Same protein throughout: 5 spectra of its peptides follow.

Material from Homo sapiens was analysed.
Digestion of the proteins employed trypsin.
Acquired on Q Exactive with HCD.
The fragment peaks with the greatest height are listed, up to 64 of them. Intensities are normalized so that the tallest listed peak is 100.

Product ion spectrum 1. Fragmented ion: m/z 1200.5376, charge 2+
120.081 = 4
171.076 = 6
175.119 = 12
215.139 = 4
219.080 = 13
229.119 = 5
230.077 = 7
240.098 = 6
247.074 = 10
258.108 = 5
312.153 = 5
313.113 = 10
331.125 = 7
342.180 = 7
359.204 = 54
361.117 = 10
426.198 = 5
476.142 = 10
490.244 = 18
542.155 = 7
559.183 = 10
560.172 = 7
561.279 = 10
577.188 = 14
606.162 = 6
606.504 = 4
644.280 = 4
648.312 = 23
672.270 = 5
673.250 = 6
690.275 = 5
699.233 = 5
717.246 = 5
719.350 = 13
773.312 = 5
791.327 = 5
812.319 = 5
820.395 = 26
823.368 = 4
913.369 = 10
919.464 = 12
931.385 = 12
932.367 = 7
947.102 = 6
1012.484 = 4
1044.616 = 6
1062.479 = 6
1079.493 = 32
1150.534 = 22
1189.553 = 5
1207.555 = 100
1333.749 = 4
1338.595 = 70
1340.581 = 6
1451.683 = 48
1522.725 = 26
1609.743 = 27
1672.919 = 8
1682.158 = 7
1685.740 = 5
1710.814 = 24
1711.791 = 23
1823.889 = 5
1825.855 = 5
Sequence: DMNDTLTSALMGAC[Carbamidomethyl]VTASAMPSR - very high
Assigned peaks:
175.119 y1
359.204 y3
490.244 y4
561.279 y5
648.312 y6
719.350 y7
820.395 y8
919.464 y9
1079.493 y10
1150.534 y11
1207.555 y12
1338.595 y13
1451.683 y14
1522.725 y15
1609.743 y16
1710.814 y17
1823.889 y18
247.074 b2
361.117 b3
476.142 b4
577.188 b5
690.275 b6
791.327 b7
1062.479 b10
342.180 y3-NH3
1189.553 y12-H2O
559.183 b5-H2O
560.172 b5-NH3
672.270 b6-H2O
673.250 b6-NH3
773.312 b7-H2O
931.385 b9-H2O
932.367 b9-NH3
219.080 a2
215.139 TL internal
230.077 ND internal
313.113 NDT-H2O internal
331.125 NDT internal

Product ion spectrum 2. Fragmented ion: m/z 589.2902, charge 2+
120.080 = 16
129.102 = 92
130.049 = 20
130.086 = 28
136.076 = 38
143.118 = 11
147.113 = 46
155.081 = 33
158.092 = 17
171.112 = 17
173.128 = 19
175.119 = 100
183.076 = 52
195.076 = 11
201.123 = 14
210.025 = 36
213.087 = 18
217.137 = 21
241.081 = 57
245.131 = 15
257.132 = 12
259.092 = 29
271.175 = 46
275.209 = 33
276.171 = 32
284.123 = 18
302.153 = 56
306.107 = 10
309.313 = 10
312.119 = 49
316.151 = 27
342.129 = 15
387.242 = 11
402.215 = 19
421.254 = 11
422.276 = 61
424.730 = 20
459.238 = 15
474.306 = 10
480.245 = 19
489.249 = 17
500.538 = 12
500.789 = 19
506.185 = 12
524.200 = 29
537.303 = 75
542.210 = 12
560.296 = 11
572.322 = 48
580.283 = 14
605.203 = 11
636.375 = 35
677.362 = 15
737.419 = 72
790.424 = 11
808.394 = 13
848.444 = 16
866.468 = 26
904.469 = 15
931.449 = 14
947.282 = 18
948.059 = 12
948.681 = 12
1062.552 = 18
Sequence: [Gln->pyro-Glu]-QAEETVDFKK - very high
Assigned peaks:
147.113 y1
275.209 y2
422.276 y3
537.303 y4
636.375 y5
737.419 y6
866.468 y7
183.076 b2
312.119 b3
542.210 b5
129.102 y1-H2O
130.086 y1-NH3
848.444 y7-H2O
424.730 y7-H2O++
489.249 y8-H2O++
524.200 b5-H2O
155.081 a2
284.123 a3
580.283 prec-H2O++
316.151 TVD internal
120.080 immonium F

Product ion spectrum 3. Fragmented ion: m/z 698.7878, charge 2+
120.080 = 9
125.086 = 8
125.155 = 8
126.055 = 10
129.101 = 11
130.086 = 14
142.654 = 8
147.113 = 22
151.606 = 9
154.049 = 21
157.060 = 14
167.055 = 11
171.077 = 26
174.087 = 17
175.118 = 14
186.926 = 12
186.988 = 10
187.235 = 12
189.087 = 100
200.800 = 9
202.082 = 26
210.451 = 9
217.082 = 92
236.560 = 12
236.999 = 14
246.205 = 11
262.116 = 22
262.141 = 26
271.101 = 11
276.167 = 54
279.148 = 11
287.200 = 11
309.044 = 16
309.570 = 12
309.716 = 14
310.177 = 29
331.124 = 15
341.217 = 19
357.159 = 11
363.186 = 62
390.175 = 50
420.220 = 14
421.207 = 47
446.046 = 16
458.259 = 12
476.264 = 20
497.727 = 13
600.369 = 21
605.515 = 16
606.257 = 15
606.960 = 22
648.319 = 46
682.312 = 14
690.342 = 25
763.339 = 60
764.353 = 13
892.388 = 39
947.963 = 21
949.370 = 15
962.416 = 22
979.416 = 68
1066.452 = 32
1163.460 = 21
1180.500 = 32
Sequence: SENSSEDGDITDK - very high
Assigned peaks:
147.113 y1
262.141 y2
363.186 y3
476.264 y4
648.319 y6
763.339 y7
892.388 y8
979.416 y9
1066.452 y10
1180.500 y11
217.082 b2
331.124 b3
129.101 y1-H2O
130.086 y1-NH3
458.259 y4-H2O
1163.460 y11-NH3
189.087 a2
174.087 NS-CO internal
202.082 NS internal

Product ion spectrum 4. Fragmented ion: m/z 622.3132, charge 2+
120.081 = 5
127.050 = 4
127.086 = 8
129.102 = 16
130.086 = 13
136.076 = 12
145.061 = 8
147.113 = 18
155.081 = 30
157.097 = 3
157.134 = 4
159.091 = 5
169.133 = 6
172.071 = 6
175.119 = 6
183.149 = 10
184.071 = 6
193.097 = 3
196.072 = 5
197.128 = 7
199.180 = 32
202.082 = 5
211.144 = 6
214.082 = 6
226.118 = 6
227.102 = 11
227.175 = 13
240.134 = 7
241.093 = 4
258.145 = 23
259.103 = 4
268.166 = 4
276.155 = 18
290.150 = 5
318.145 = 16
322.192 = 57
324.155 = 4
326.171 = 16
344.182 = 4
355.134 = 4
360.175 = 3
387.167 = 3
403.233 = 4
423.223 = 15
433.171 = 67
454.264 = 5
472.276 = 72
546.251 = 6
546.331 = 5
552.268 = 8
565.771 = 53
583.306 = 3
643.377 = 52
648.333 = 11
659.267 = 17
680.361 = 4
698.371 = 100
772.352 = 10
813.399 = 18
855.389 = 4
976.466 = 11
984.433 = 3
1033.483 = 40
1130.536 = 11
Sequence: IPGYDPEPVEK - very high
Assigned peaks:
147.113 y1
276.155 y2
472.276 y4
698.371 y6
813.399 y7
976.466 y8
1033.483 y9
1130.536 y10
565.771 y10++
211.144 b2
268.166 b3
546.251 b5
772.352 b7
129.102 y1-H2O
130.086 y1-NH3
258.145 y2-H2O
454.264 y4-H2O
583.306 y5-H2O
680.361 y6-H2O
183.149 a2
127.086 PG-CO internal
155.081 PG internal
169.133 PV-CO internal
197.128 PV internal
227.102 PE internal
318.145 PGY internal
324.155 PEP internal
326.171 EPV internal
423.223 PEPV internal
433.171 PGYD internal
552.268 PEPVE internal
659.267 PGYDPE internal
136.076 immonium Y

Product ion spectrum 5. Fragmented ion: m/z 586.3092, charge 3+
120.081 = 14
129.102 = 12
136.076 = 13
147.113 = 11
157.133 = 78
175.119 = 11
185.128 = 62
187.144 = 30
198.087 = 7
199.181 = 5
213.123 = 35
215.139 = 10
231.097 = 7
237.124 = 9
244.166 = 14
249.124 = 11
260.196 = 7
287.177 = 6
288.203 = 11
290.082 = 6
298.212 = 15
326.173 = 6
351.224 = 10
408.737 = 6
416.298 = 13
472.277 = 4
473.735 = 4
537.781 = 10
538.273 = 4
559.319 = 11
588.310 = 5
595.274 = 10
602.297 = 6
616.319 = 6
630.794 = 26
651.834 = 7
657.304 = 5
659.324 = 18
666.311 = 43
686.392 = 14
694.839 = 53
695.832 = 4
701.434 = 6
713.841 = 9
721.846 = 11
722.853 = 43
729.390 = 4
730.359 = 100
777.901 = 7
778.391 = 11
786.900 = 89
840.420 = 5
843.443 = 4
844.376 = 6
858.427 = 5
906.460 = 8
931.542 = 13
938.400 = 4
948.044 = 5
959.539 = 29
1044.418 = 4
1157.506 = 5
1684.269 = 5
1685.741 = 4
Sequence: ALLAANEEEDREIRK - very high
Assigned peaks:
147.113 y1
416.298 y3
701.434 y5
351.224 y5++
408.737 y6++
537.781 y8++
602.297 y9++
659.324 y10++
694.839 y11++
730.359 y12++
786.900 y13++
843.443 y14++
185.128 b2
298.212 b3
129.102 y1-H2O
721.846 y12-NH3++
777.901 y13-H2O++
778.391 y13-NH3++
157.133 a2

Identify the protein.
Nucleolar MIF4G domain-containing protein 1 (NOM1, Q5C9Z4).

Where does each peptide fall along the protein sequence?
ALLAANEEEDREIRK (174-188), SENSSEDGDITDK (317-329), QAEETVDFKK (345-354), DMNDTLTSALMGACVTASAMPSR (395-417), IPGYDPEPVEK (563-573).

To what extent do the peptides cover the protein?
They account for 72 of the protein's 860 residues (8%).